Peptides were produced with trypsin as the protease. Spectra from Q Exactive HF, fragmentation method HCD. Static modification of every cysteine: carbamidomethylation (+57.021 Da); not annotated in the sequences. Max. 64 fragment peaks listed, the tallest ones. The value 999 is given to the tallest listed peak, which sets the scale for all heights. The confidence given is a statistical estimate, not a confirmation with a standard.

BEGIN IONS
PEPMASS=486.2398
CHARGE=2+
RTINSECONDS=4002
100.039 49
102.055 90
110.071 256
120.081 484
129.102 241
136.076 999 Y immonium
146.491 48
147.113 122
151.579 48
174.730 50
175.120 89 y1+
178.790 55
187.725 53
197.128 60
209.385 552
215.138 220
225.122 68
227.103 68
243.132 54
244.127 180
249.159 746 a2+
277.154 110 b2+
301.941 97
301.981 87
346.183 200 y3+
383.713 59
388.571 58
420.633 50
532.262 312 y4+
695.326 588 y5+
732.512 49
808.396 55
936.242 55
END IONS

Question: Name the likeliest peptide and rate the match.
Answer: YLYWGNR (0.99)

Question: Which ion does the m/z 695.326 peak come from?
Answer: The peak at m/z 695.326 is y5+: the last 5 residues (YWGNR), charge 1+.

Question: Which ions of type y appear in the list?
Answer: y1, y3, y4 and y5.